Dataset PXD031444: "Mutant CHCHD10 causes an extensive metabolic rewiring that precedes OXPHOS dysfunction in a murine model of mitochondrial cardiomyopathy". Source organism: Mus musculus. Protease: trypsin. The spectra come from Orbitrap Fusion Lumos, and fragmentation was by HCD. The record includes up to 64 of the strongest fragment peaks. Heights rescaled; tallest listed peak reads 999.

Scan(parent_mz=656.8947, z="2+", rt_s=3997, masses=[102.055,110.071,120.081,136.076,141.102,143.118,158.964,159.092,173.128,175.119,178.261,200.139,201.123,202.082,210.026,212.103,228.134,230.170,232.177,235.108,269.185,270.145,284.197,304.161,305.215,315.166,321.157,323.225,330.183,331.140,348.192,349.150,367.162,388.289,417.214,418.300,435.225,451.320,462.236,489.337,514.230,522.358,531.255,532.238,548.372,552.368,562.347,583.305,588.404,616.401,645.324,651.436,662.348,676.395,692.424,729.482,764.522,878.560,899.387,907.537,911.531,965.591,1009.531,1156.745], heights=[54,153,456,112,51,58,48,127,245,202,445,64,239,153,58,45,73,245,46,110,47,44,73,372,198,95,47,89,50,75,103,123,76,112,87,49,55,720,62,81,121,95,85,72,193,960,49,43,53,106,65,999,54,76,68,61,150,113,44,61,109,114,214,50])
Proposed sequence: SLFSNIVTK[TMTpro]
Probability correct: 0.99
Elemental formula: C54[13C]7H102N12[15N]2O17
Mass error: +1.9 ppm
Matched intensity: 58%
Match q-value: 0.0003
Protein's organism: Mus musculus
Precursor neutral mass: 1311.775 Da
Order not fixed by the main ion series: S1-L2
Marked peaks: 120.081 = F immonium; 173.128 = a2; 200.139 = NI-CO internal; 201.123 = b2; 202.082 = SN internal; 228.134 = NI internal; 235.108 = FS internal; 305.215 = whole tag; 315.166 = SNI internal; 330.183 = b3-H2O; 331.140 = FSN-H2O internal; 348.192 = b3; 349.150 = FSN internal; 417.214 = b4-H2O; 435.225 = b4; 451.320 = y1; 462.236 = LFSN internal; 531.255 = b5-H2O; 532.238 = b5-NH3; 552.368 = y2; 645.324 = b6-NH3; 651.436 = y3; 662.348 = b6; 764.522 = y4; 878.560 = y5; 965.591 = y6